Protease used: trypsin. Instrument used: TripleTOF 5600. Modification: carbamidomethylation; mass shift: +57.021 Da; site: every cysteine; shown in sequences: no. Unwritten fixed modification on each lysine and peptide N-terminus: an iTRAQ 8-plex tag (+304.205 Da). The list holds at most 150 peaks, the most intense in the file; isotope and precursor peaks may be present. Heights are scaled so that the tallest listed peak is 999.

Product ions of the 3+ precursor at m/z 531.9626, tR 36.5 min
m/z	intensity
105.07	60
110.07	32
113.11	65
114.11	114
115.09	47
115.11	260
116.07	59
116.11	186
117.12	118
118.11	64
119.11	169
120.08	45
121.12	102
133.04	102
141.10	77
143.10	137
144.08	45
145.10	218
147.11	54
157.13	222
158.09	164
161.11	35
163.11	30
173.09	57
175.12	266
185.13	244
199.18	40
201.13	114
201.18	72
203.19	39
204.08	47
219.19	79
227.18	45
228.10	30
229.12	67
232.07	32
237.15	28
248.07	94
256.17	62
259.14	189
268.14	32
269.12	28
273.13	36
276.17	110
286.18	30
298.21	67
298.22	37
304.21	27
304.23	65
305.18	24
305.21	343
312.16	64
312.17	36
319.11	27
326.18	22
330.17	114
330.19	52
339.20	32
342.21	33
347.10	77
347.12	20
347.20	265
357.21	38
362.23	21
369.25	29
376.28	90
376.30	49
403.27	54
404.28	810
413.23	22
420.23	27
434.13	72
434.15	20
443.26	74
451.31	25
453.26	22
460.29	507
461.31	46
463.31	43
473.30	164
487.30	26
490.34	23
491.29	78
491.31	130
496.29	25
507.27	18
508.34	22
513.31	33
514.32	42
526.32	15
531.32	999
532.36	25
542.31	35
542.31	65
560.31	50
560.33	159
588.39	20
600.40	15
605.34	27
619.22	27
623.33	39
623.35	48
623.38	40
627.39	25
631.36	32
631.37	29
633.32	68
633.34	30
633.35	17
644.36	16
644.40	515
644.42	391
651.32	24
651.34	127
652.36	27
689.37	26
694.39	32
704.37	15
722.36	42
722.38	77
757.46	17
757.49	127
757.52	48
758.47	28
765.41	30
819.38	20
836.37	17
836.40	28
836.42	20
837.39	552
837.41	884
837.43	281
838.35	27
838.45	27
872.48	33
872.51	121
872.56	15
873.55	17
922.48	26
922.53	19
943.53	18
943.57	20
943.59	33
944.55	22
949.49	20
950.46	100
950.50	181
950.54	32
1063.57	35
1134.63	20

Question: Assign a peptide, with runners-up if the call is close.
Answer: VSCADILALATR [99%]

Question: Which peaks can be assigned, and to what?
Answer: [(113.11, "reporter ion"), (114.11, "reporter ion"), (115.11, "reporter ion"), (116.11, "reporter ion"), (117.12, "reporter ion"), (118.11, "reporter ion"), (119.11, "reporter ion"), (121.12, "reporter ion"), (133.04, "imm. C(cam)"), (157.13, "LA-CO internal"), (158.09, "y1-NH3"), (173.09, "AT internal"), (175.12, "y1"), (185.13, "LA internal"), (199.18, "IL-CO internal"), (201.13, "DI-CO internal"), (204.08, "CA-CO internal"), (227.18, "IL internal"), (229.12, "DI internal"), (232.07, "CA internal"), (248.07, "SC internal"), (256.17, "ALA internal"), (259.14, "y2-NH3"), (276.17, "y2"), (286.18, "LAT internal"), (298.21, "ILA internal"), (305.21, "whole tag"), (319.11, "SCA internal"), (330.17, "y3-NH3"), (342.21, "DIL internal"), (347.10, "CAD internal"), (347.20, "y3"), (357.21, "ALAT internal"), (369.25, "LALA internal"), (376.28, "a1"), (404.28, "b1"), (413.23, "ADIL internal"), (434.13, "SCAD internal"), (443.26, "y4-NH3"), (460.29, "y4"), (463.31, "a2"), (473.30, "b2-H2O"), (491.31, "b2"), (513.31, "y5-H2O"), (623.35, "a3"), (627.39, "y6-NH3"), (633.34, "b3-H2O"), (644.40, "y6"), (651.34, "b3"), (694.39, "a4"), (704.37, "b4-H2O"), (722.38, "b4"), (757.49, "y7"), (819.38, "b5-H2O"), (837.41, "b5"), (872.51, "y8"), (943.57, "y9"), (950.50, "b6"), (1063.57, "b7"), (1134.63, "b8")]

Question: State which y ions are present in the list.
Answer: y1, y2, y3, y4, y6, y7, y8 and y9.

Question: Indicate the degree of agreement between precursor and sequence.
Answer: The mass error is -12.7 ppm, as the calculated m/z is 531.9694.

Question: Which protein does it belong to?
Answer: Peroxidase (Ahy_A06g029704, A0A445CU46), residues 122 to 133 (not unique: other genes encoding it, 11).

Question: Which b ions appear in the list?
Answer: b1, b2, b3, b4, b5, b6, b7 and b8.